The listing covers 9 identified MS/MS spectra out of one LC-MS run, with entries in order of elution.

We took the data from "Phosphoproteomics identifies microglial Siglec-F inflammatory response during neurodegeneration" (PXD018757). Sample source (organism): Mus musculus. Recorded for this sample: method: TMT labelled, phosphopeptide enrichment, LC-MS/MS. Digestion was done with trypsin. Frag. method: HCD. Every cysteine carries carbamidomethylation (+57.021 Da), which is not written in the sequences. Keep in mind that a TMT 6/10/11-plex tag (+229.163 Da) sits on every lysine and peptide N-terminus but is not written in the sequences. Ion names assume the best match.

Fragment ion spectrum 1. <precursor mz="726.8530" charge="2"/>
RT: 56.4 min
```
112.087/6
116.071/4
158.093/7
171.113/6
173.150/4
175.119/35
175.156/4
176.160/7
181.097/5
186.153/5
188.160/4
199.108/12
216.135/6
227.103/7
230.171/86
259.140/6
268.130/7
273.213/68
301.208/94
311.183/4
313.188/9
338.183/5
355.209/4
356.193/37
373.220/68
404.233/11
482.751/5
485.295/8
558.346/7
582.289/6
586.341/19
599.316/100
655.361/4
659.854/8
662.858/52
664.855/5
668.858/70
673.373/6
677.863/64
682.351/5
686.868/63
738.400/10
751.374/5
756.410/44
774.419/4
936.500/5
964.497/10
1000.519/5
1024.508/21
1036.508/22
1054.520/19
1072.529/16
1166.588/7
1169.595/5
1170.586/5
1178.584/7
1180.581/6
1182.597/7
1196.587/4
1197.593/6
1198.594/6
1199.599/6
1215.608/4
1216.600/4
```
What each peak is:
y5	599.316
b1	301.208
tag ion	230.171
y3	373.220
a1	273.213
parent-98^2	677.863
b6-98	756.410
y3-17	356.193
y1	175.119
b4	586.341
y10-98	1054.520
int(PT)	199.108
b3	485.295
int(PE)	227.103
y1-17	158.093
a4	558.346
b5	673.373
y2-17	259.140
immonium R-17	112.087
y5-17	582.289
int(PT-28)	171.113
y6-98	682.351
int(PT-18)	181.097
b5-18	655.361
y3-18	355.209
Proposed peptide: APSTST[Phospho]PEPTR (very high, 98%)
Modifications: phosphorylation on T6 | Protein match: Protein enabled homolog (Enah, Q03173) | Protein's organism: Mus musculus

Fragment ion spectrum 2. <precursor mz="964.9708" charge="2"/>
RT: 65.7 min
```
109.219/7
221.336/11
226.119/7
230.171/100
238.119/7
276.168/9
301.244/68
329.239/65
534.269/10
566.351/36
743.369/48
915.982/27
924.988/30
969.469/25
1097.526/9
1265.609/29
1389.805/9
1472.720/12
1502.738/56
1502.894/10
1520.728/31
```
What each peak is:
tag ion	230.171
a1	301.244
b1	329.239
y16-98	1502.738
y7	743.369
b4-98	566.351
y13	1265.609
parent-98^2	915.982
y9	969.469
y11	1097.526
y2	276.168
int(PAG)	226.119
Proposed peptide: VPAS[Phospho]PAGAPEPSPGETR (high, 90%)
Modifications: phosphorylation on S4 | Protein match: Transmembrane 217, retrotransposed (Tmem271rt, A0A1Y7VLQ2) | Protein's organism: Mus musculus

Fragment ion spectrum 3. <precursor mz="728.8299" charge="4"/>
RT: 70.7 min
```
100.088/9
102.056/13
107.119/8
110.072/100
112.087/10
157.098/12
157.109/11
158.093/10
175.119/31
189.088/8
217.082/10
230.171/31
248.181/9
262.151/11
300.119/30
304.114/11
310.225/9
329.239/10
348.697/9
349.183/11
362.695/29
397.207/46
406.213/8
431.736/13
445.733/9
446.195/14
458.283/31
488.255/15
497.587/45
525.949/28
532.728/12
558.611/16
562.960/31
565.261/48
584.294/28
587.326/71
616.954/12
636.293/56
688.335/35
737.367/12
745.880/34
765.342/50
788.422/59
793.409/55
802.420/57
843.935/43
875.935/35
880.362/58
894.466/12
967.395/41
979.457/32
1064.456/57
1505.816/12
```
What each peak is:
immonium H	110.072
b3	587.326
y8	880.362
y10	1064.456
b12-98^2	802.420
y6	636.293
b5-98	793.409
y7	765.342
y5	565.261
b5-98^2	397.207
y9	967.395
b13-98^2	875.935
b11-98^2	745.880
tag ion	230.171
y1	175.119
b2	458.283
int(PSD)	300.119
b4^2	362.695
b5^2	446.195
immonium E	102.056
y10^2	532.728
b13^3	616.954
y1-18	157.109
y2	262.151
y3	349.183
int(SES)	304.114
y1-17	158.093
b1	329.239
int(SE)	217.082
immonium R-17	112.087
b6-98^2	445.733
int(SE-28)	189.088
Proposed peptide: VEEHS[Phospho]PLERDSLM[Oxidation]PSDEASESSR (very high, 99%)
Modifications: phosphorylation on S5 and oxidation on M13 | Protein match: Voltage-dependent L-type calcium channel subunit beta-3 (Cacnb3, P54285) | Protein's organism: Mus musculus

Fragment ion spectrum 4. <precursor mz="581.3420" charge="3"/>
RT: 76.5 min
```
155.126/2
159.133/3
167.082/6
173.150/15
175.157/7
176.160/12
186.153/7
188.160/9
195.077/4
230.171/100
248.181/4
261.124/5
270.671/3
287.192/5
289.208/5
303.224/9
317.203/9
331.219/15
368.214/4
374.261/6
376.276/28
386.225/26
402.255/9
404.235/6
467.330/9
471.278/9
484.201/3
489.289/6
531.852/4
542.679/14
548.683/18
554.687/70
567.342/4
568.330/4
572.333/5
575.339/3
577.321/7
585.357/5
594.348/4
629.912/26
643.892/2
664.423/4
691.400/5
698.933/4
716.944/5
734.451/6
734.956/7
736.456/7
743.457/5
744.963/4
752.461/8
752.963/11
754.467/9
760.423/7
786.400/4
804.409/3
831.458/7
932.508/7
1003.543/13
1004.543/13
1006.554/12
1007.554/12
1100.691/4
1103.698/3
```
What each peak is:
tag ion	230.171
y1	376.276
y7^2	629.912
b2-98	386.225
parent-98^3	548.683
y4^2	467.330
b1	317.203
a1	289.208
y8-98^2	664.423
y5^2	531.852
parent-18^3	575.339
b2	484.201
Proposed peptide: SS[Phospho]PVESLKK (very high, 99%)
Modifications: phosphorylation on S2 | Protein match: Eukaryotic translation initiation factor 4E transporter (Eif4enif1, Q9EST3) | Protein's organism: Mus musculus

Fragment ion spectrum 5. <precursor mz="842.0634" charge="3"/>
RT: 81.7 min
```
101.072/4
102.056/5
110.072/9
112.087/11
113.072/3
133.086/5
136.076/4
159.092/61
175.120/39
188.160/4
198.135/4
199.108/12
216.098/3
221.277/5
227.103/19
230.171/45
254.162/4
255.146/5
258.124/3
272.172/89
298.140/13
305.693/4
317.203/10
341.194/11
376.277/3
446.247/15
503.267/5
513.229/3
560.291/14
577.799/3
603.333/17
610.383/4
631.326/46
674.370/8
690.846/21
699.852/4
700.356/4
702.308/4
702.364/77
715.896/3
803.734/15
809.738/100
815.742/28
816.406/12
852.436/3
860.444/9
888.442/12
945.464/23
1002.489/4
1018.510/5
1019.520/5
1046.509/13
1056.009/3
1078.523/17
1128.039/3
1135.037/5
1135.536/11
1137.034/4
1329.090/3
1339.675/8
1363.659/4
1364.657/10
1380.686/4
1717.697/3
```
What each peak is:
y2	272.172
b6	702.364
immonium W	159.092
b5	631.326
tag ion	230.171
y1	175.120
b8	945.464
y12-98^2	690.846
int(PE)	227.103
a5	603.333
b2	446.247
b4	560.291
b9	1046.509
y4^2	298.140
int(TP)	199.108
b7	888.442
y3-98	341.194
immonium R-17	112.087
b1	317.203
a7	860.444
a6	674.370
immonium E	102.056
b3	503.267
y2-17	255.146
immonium Q	101.072
y12-98	1380.686
y2-18	254.162
y5-98^2	305.693
y5-98	610.383
y10-98^2	577.799
int(AW)	258.124
int(SQ)	216.098
int(PEASQ)	513.229
Proposed peptide: SEGGAAWGTPEASQEELRS[Phospho]PR (very high, 99%)
Modifications: phosphorylation on S19 | Protein match: Striated muscle-specific serine/threonine-protein kinase (Speg, Q62407) | Protein's organism: Mus musculus

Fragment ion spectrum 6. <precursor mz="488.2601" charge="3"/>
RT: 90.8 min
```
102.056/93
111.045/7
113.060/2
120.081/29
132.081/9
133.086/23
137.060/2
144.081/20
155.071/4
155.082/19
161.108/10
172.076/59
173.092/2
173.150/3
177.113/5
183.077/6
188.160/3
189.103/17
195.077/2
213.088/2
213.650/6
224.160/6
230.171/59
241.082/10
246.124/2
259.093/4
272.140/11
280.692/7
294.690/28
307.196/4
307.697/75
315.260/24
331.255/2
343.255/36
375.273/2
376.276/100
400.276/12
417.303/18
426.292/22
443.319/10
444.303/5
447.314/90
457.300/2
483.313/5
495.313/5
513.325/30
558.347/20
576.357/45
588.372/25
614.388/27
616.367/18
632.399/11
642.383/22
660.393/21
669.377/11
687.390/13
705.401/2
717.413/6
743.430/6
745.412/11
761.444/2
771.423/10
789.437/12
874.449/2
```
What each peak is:
y1	376.276
immonium E	102.056
y2	447.314
tag ion	230.171
y3	576.357
b1	343.255
b3-98	513.325
immonium F	120.081
a1	315.260
b2-18	426.292
b4-98	660.393
y3-18	558.347
y4-18	687.390
b5-98	789.437
y2^2	224.160
b2	444.303
y4	705.401
Proposed peptide: ITS[Phospho]FEEAK (high, 95%); alternatively IT[Phospho]SFEEAK (very low, 5%)
The site of the modification is ambiguous.
Modifications: phosphorylation on S3 | Protein match: Protein phosphatase 3 catalytic subunit alpha (Ppp3ca, P63328) | Protein's organism: Mus musculus

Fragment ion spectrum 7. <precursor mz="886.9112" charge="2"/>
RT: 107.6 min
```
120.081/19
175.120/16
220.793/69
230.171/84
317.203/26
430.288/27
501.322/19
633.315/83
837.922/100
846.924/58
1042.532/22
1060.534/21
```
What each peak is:
parent-98^2	837.922
tag ion	230.171
y5	633.315
b2	430.288
b1	317.203
b8-98	1042.532
b3	501.322
y1	175.120
Proposed peptide: SLAES[Phospho]IDDALNCR (high, 90%)
Modifications: phosphorylation on S5 | Protein match: IQ motif and SEC7 domain-containing protein 1 (Iqsec1, Q8R0S2) | Protein's organism: Mus musculus

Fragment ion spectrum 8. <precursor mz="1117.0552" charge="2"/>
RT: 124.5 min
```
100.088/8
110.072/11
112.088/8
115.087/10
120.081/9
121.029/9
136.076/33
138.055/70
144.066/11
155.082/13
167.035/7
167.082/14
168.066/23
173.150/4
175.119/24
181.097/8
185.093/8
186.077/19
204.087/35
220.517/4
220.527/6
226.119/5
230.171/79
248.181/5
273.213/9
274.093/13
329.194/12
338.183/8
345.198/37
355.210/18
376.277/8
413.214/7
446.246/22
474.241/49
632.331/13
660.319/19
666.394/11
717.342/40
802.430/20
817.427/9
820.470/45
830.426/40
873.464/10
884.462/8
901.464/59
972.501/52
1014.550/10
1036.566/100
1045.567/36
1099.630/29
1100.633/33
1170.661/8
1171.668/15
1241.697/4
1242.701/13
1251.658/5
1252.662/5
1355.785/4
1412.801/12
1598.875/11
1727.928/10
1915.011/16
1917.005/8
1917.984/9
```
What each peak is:
tag ion	230.171
b6	901.464
b7	972.501
b2	474.241
y8-64	820.470
b4	717.342
b5	830.426
b1	345.198
y1	175.119
a2	446.246
a5	802.430
b3	660.319
y3-64	355.210
a3	632.331
y6-64	666.394
a6	873.464
y8	884.462
immonium R-17	112.088
b10-98 13C	1252.662
b10-98	1251.658
Proposed peptide: DEWGLAAPIS[Phospho]PGPLTPM[Oxidation]R (high, 95%); alternatively DEWGLAAPISPGPLT[Phospho]PM[Oxidation]R (very low, 5%)
The site of the modification is ambiguous.
Modifications: phosphorylation on S10 and oxidation on M17 | Protein match: Microtubule-associated protein 2 (Map2, P20357) | Protein's organism: Mus musculus

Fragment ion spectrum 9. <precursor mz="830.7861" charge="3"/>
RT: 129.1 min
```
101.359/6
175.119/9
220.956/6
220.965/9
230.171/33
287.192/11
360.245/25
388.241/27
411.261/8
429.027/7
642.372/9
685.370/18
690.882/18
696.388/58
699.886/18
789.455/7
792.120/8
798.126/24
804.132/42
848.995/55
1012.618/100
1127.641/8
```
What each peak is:
y9	1012.618
b5-98	696.388
y13^2	848.995
tag ion	230.171
b2	388.241
a2	360.245
parent-98^3	798.126
b9-98^2	690.882
int(PKDD)	685.370
b1	287.192
y1	175.119
int(PVLT)	411.261
y10	1127.641
Proposed peptide: GTPQT[Phospho]PKDDPVLTLLSNR (high, 90%)
Modifications: phosphorylation on T5 | Protein match: Metal transporter CNNM1 (Cnnm1, Q0GA42) | Protein's organism: Mus musculus